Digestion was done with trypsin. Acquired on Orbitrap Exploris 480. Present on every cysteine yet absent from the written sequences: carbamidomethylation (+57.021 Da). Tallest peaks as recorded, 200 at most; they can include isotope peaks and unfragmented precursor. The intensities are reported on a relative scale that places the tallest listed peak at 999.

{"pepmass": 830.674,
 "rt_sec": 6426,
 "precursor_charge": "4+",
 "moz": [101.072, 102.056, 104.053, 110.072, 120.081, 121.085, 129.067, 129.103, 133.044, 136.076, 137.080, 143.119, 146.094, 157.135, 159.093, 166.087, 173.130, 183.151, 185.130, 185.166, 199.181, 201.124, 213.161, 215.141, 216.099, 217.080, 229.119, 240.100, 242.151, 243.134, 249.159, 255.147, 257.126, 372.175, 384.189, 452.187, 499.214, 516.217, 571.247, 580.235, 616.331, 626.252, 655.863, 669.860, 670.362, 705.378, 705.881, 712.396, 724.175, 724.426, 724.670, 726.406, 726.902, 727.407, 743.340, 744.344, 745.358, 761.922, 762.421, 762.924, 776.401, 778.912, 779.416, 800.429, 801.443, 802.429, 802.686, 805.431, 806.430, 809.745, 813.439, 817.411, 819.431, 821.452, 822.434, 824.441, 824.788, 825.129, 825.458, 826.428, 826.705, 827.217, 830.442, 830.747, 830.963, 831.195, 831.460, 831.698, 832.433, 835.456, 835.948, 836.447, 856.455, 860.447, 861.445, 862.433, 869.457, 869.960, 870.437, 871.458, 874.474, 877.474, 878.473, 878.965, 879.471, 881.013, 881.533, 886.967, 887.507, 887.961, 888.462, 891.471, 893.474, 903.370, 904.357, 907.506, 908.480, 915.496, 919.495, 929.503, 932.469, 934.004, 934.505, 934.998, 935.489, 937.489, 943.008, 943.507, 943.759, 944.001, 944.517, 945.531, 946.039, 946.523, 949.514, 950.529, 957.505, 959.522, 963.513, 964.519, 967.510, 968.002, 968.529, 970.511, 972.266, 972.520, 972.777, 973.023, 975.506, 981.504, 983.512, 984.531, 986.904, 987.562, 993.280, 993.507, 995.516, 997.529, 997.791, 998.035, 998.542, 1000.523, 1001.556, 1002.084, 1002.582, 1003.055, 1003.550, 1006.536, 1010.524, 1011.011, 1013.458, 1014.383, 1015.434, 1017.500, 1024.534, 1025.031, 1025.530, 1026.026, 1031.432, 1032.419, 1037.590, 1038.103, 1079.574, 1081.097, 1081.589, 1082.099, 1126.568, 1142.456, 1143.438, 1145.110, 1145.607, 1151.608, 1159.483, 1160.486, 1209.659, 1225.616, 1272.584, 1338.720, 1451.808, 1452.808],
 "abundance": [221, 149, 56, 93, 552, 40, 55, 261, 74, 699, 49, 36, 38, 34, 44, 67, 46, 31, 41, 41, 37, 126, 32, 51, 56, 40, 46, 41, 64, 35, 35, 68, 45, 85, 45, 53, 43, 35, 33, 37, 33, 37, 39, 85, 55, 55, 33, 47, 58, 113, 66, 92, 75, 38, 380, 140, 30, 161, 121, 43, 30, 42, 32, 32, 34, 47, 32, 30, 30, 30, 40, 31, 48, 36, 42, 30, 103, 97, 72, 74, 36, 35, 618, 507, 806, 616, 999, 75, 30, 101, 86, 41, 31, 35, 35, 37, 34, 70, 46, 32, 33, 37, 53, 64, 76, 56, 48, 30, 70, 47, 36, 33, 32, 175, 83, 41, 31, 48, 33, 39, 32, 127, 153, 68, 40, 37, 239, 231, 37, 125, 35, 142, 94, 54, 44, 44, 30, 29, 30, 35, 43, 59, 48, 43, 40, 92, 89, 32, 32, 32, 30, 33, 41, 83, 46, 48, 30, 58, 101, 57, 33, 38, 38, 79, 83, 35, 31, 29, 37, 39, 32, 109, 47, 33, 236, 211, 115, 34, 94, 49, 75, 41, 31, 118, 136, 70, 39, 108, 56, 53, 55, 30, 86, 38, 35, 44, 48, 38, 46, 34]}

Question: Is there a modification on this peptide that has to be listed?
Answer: No reportable modification.

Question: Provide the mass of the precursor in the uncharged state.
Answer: Subtract 1.00728 from the m/z and multiply the result by 4: 3318.667 Da.

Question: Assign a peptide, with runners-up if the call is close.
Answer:
#1 DLGEEHFKGLVLIAFSQYLQQCPFDEHV (0.99)

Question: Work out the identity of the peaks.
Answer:
  255.15 y2
  384.19 y3
  499.21 y4
  743.34 y6
  372.18 y6 2+
  903.37 y7
  452.19 y7 2+
  1031.43 y8
  516.22 y8 2+
  1159.48 y9
  1272.58 y10
  229.12 b2
  1013.46 b9
  1126.57 b10
  1225.62 b11
  1338.72 b12
  669.86 b12 2+
  1451.81 b13
  726.41 b13 2+
  761.92 b14 2+
  835.46 b15 2+
  878.97 b16 2+
  943.01 b17 2+
  1024.53 b18 2+
  1081.10 b19 2+
  1145.11 b20 2+
  1014.38 y8-NH3
  1142.46 y9-NH3
  571.25 y9-H2O 2+
  869.96 b16-H2O 2+
  870.44 b16-NH3 2+
  934.00 b17-H2O 2+
  201.12 a2
  157.14 internal-IA-CO
  185.13 internal-IA
  185.17 internal-LV-CO
  213.16 internal-LV
  216.10 internal-SQ
  242.15 internal-LQ
  257.13 internal-QQ
  101.07 immonium Q
  102.06 immonium E
  110.07 immonium H
  120.08 immonium F
  133.04 immonium C(cam)
  136.08 immonium Y
  121.09 immonium F M+1
  137.08 immonium Y M+1
  670.36 b12 2+ M+1
  726.90 b13 2+ M+1
  727.41 b13 2+ M+2
  744.34 y6 M+1
  762.42 b14 2+ M+1
  762.92 b14 2+ M+2
  879.47 b16 2+ M+1
  934.51 b17-H2O 2+ M+1
  943.51 b17 2+ M+1
  944.00 b17 2+ M+2
  1025.03 b18 2+ M+1
  1025.53 b18 2+ M+2
  1026.03 b18 2+ M+3
  1081.59 b19 2+ M+1
  1082.10 b19 2+ M+2
  1145.61 b20 2+ M+1
  1160.49 y9 M+1
  1452.81 b13 M+1

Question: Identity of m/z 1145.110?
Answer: The m/z 1145.110 peak is b20 2+, meaning the first 20 residues (DLGEEHFKGLVLIAFSQYLQ), charge 2+.

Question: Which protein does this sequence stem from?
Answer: Albumin (ALB, P02769, Bos taurus), residues 37 to 64.

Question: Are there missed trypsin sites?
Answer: 1 (after K8).